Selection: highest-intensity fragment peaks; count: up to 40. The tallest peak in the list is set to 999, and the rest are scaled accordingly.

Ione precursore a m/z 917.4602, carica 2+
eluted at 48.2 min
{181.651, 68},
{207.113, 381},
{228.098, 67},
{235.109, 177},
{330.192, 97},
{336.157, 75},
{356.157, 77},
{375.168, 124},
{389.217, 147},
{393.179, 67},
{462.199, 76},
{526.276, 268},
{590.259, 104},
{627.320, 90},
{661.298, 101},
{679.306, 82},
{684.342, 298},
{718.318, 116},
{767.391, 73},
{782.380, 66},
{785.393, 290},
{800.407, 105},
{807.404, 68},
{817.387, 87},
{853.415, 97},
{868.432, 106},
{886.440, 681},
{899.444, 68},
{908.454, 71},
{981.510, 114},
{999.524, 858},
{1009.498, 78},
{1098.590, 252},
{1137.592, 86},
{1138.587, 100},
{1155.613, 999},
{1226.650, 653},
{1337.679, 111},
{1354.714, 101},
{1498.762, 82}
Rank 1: SFTGSQAGVITTGTHGNAK
Certainty: near certain
Runners-up: none
Modifications: none | Elemental formula: C77H124N24O28 | Precursor error: +2.3 ppm | Bond coverage: 14 of 18 | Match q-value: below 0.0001 | Source protein: Aspartokinase (ask, P9WPX3) | Location: 94-112 | Organism: Mycobacterium tuberculosis | Neutral mass: 1832.906 Da | Stretches of unproven order: S1-F2, G16-K19
Marked peaks:
207.113: a(2)
235.109: b(2)
336.157: b(3)
375.168: b(4)-H2O
389.217: y(4)
393.179: b(4)
462.199: b(5)-H2O
526.276: y(5)
590.259: b(6)-H2O
627.320: y(6)
661.298: b(7)-H2O
679.306: b(7)
684.342: y(7)
718.318: b(8)-H2O
767.391: y(8)-H2O
785.393: y(8)
800.407: y(17)++
817.387: b(9)-H2O
868.432: y(9)-H2O
886.440: y(9)
908.454: precursor-H2O++
981.510: y(10)-H2O
999.524: y(10)
1098.590: y(11)
1137.592: y(12)-H2O
1138.587: y(12)-NH3
1155.613: y(12)
1226.650: y(13)
1337.679: y(14)-NH3
1354.714: y(14)
1498.762: y(16)

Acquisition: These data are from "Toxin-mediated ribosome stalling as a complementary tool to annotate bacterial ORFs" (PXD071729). Source species: Mycobacterium tuberculosis H37Rv. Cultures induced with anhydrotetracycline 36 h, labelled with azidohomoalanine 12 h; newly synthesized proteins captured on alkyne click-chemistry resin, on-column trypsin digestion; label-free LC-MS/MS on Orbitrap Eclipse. enzyme=trypsin. Instrument of acquisition: Orbitrap Eclipse.